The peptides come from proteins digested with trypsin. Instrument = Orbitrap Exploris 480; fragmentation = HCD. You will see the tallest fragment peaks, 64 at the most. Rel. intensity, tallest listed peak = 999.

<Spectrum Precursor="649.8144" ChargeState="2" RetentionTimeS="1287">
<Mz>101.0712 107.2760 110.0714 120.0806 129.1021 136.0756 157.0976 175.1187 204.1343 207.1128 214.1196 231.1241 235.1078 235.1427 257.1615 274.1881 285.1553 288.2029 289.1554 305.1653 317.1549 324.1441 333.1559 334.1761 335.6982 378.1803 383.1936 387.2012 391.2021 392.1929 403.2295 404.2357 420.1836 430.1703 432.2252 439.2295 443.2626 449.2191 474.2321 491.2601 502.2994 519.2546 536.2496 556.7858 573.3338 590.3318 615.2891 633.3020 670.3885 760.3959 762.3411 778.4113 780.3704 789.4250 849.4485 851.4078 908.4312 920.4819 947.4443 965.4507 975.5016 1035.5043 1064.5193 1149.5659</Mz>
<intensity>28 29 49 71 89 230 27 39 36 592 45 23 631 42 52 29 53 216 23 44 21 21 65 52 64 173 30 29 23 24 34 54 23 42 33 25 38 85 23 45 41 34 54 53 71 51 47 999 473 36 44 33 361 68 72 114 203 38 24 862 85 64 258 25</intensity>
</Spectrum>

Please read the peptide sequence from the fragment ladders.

Taking the precursor at m/z 649.8144 with its charge of 2+, we get a neutral mass of 1297.614 Da.

y series (read from the C-terminus; start 19.018, water plus a proton):
y2 204.1343: +185.1165 = tentatively G + K, order unknown
y? 378.1803: +174.0460 = tentatively A + C, or S + S, order unknown
y? 449.2191: +71.0388 = A
y? 536.2496: +87.0305 = S
y? 633.3020: +97.0524 = P
y? 780.3704: +147.0684 = F
y? 851.4078: +71.0374 = A
y? 908.4312: +57.0234 = G
y? 965.4507: +57.0195 = G
y? 1064.5193: +99.0686 = V
The gap from the last y ion to the whole peptide (MH+) is 234.10, which corresponds to tentatively A + Y, or F + S, or H + P, order unknown

From a start of one proton (1.007), the b ions read from the N-terminal end:
b2 235.1078: +234.1005 = tentatively A + Y, or F + S, or H + P, order unknown
b3 334.1761: +99.0683 = V
b4 391.2021: +57.0260 = G
b? 519.2546: +128.0525 = tentatively Q, or A + G, order unknown

So far the sequence reads {234.1005}VGGAFPSA{174.0460}{185.1165}, with masses in place of the unread parts.

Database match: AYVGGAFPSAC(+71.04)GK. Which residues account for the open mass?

234.1005 Da is AY, whose residues add up to 234.100.
174.0460 Da is C(+71.04), whose residues add up to 174.046.
185.1165 Da is GK, whose residues add up to 185.116.
Its calculated mass is 1297.613 Da, and the precursor gives 1297.614.

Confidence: 0.90
Identified fragments: 204.1343 is y2, 378.1803 is y3, 449.2191 is y4, 536.2496 is y5, 633.3020 is y6, 317.1549 is y6++, 780.3704 is y7, 851.4078 is y8, 908.4312 is y9, 965.4507 is y10, 1064.5193 is y11, 235.1078 is b2, 334.1761 is b3, 391.2021 is b4, 519.2546 is b6, 129.1021 is y1-H2O, 615.2891 is y6-H2O, 947.4443 is y10-H2O, 207.1128 is a2, 491.2601 is a6, 157.0976 is int VG, 214.1196 is int VGG, 285.1553 is int VGGA, 333.1559 is int GGAF, 120.0806 is imm(F), 136.0756 is imm(Y)